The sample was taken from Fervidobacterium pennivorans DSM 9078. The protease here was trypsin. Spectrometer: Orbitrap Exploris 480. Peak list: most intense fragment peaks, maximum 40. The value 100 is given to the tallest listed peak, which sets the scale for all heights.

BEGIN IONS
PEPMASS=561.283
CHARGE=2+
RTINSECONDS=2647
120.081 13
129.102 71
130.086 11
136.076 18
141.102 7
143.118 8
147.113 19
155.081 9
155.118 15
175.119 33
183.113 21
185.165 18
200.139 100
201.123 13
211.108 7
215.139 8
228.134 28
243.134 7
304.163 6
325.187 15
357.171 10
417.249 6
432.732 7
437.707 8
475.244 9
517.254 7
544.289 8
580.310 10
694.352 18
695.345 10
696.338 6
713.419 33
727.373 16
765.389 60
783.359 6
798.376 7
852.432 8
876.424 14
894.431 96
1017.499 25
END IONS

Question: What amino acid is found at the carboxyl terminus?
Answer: The residue is arginine (R).

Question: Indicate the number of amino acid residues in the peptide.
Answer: Residues: 9.

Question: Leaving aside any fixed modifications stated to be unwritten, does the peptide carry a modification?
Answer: No, none.

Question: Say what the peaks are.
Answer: y1 175.119 | y2 304.163 | y3 417.249 | y4 580.310 | y5 694.352 | y6 765.389 | y7 894.431 | b2 228.134 | y7-H2O 876.424 | b2-NH3 211.108 | a2 200.139 | int. LE-CO 215.139 | int. LE 243.134 | imm. Y 136.076

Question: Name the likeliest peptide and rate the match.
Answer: NLEANYLER
Est. probability: 99%

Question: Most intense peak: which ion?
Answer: The ion a2 gives the peak at m/z 200.139; it corresponds to the first 2 residues (NL), charge 1+, minus CO.

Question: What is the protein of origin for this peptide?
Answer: tRNA nucleotidyltransferase/poly(A) polymerase (Ferpe_1431, H9UDA9), residues 654 to 662.

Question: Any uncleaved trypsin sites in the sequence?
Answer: There are none.